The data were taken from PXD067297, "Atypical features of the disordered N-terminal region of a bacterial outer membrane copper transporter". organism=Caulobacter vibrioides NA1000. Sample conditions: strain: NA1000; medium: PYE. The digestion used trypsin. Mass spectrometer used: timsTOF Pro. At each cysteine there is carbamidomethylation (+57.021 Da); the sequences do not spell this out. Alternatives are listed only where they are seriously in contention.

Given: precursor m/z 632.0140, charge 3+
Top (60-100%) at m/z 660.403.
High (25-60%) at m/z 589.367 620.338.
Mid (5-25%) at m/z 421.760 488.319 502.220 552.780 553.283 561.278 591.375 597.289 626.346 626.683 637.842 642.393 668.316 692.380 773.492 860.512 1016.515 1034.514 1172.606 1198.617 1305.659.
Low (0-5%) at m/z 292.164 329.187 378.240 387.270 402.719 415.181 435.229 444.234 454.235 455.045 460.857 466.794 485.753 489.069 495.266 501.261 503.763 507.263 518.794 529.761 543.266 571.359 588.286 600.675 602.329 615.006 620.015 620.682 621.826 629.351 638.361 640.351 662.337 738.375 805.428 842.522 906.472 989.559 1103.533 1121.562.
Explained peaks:
- 387.27: y3+
- 488.32: y4+
- 589.37: y5+
- 660.40: y6+
- 773.49: y7+
- 860.51: y8+
- 989.56: y9+
- 637.84: y12++
- 292.16: b2+
- 507.26: b5+
- 620.34: b6+
- 402.72: b8++
- 1034.51: b10+
- 1121.56: b11+
- 561.28: b11++
- 1305.66: b13+
- 571.36: y5-H2O+
- 642.39: y6-H2O+
- 378.24: y7-H2O++
- 842.52: y8-H2O+
- 421.76: y8-H2O++
- 602.33: b6-H2O+
- 444.23: b9-H2O++
- 1016.52: b10-H2O+
- 1103.53: b11-H2O+
- 626.35: prec-NH3+++
- 415.18: int(PSTE)
- 626.68: prec-NH3+++ iso1
Sequence: YKGASLPSTESLATTLVR [99%]
PTMs: none
Elemental formula: C83H140N22O28
Calculated monoisotopic mass: 1893.0207 Da
Bond coverage: 11 of 17
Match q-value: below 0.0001
Organism: Caulobacter vibrioides
Observed mass: 1893.020 Da
Stretches of unproven order: Y1-K2, G3-S5, P7-S8, L16-R18